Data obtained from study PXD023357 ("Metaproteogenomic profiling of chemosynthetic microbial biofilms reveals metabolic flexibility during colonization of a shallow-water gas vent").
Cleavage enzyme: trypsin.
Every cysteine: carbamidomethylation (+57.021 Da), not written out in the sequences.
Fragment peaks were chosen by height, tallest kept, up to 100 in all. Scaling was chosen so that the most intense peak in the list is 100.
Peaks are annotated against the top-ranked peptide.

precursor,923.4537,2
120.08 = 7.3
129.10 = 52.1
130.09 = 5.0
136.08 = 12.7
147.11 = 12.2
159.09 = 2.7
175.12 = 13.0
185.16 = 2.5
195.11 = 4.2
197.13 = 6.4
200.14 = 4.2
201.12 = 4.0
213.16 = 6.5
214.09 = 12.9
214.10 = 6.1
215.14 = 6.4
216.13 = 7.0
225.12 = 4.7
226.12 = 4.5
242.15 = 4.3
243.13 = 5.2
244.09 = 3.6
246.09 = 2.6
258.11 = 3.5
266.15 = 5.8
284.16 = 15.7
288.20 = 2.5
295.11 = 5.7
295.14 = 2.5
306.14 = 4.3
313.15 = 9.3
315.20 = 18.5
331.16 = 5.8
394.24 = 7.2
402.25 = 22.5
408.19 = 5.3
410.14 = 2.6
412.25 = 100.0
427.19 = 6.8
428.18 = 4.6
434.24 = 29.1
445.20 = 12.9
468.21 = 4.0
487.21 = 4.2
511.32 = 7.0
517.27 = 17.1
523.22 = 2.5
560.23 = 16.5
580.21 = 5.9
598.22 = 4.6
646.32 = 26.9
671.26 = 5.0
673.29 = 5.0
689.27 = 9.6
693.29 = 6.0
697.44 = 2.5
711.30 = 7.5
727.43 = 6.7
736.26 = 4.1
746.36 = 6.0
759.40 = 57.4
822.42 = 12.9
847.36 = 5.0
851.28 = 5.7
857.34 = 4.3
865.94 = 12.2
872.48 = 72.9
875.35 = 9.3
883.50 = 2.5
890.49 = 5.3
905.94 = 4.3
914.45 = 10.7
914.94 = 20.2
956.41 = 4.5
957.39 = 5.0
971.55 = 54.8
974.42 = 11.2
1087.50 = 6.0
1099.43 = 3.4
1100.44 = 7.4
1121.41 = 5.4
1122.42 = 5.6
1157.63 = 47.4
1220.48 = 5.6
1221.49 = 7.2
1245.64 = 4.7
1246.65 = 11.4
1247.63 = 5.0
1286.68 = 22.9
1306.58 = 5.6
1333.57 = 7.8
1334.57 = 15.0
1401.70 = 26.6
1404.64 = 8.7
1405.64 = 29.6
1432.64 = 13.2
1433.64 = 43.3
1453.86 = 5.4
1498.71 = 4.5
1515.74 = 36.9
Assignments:
175.12 → y1
288.20 → y2
402.25 → y3
517.27 → y4
646.32 → y5
759.40 → y6
872.48 → y7
971.55 → y8
1157.63 → y9
1286.68 → y10
1401.70 → y11
1515.74 → y12
822.42 → y13++
865.94 → y14++
331.16 → b3
445.20 → b4
560.23 → b5
689.27 → b6
875.35 → b7
974.42 → b8
1087.50 → b9
1498.71 → y12-NH3
313.15 → b3-H2O
427.19 → b4-H2O
428.18 → b4-NH3
671.26 → b6-H2O
857.34 → b7-H2O
956.41 → b8-H2O
957.39 → b8-NH3
847.36 → a7
914.45 → p-H2O++
914.94 → p-NH3++
185.16 → int. VI-CO
213.16 → int. VI
215.14 → int. LE-CO
216.13 → int. SK
225.12 → int. LE-H2O
243.13 → int. LE
487.21 → int. KNDQ(+0.98)
159.09 → immonium W
Matches: {"DSKNDQ(+0.98)WVILEDNLR": "near certain, 99%"}
Calculated mass: 1844.8905 Da
Bonds covered: 14 of 14
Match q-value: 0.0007
Precursor neutral mass: 1844.893 Da